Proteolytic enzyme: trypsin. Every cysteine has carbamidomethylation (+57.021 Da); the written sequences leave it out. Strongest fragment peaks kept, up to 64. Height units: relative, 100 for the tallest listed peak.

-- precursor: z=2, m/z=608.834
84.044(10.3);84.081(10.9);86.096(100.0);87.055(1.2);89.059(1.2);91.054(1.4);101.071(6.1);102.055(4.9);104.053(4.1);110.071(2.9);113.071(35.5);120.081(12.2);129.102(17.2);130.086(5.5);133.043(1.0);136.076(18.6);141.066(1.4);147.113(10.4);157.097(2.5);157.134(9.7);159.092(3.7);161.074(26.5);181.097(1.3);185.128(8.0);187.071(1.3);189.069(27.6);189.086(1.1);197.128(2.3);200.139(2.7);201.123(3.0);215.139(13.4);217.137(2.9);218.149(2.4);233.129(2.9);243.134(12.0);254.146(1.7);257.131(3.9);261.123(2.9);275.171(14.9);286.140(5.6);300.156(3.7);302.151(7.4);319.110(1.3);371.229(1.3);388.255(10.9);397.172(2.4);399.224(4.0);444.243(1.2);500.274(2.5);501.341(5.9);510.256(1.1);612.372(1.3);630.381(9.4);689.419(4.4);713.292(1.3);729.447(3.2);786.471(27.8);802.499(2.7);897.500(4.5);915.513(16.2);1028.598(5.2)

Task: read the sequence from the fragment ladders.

The precursor appears at m/z 608.834 with charge 2+; its neutral mass is 1215.653 Da.

y series, reading in from the C-terminus, initial value water plus a proton (19.018):
y1 147.113: +128.095 = K
y2 218.149: +71.036 = A
y3 275.171: +57.022 = G
y4 388.255: +113.084 = L/I
y5 501.341: +113.086 = L/I
y6 630.381: +129.040 = E
y7 729.447: +99.066 = V
y8 786.471: +57.024 = G
y9 915.513: +129.042 = E
y10 1028.598: +113.085 = L/I
Interval from the last y ion to the full peptide (MH+): 188.06 = maybe G + M, or S + T; order not shown

Reading the b ions from the N-terminus, with a proton (1.007) as the start:
b2 189.069: +188.062 = maybe G + M, or S + T; order not shown
b3 302.151: +113.082 = L/I

These singly charged ions give only part of the sequence: <188.062>LEGVELLGAK. Leu and Ile weigh the same, so both are written L.

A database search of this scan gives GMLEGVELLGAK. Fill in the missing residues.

GM accounts for the 188.062 gap (calc. 188.062).
Calculated mass 1215.653 Da; observed 1215.653 Da.

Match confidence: 99%
Peaks accounted for: y1 +K at 147.11, y2 +A at 218.15, y3 +G at 275.17, y4 +L at 388.26, y5 +L at 501.34, y6 +E at 630.38, y7 +V at 729.45, y8 +G at 786.47, y9 +E at 915.51, y10 +L at 1028.60, b2 +GM at 189.07, b3 +L at 302.15, y1-H2O at 129.10, y1-NH3 at 130.09, y2-H2O at 200.14, y2-NH3 at 201.12, y4-NH3 at 371.23, y6-H2O at 612.37, y9-H2O at 897.50, a2 at 161.07, int GV at 157.10, int EG at 187.07, int LE-CO at 215.14, int LE at 243.13, int EGV at 286.14, int LEG at 300.16, int LEGV at 399.22, immonium E-H2O at 84.04, immonium K-NH3 at 84.08, immonium L/I at 86.10, immonium E at 102.06, immonium M at 104.05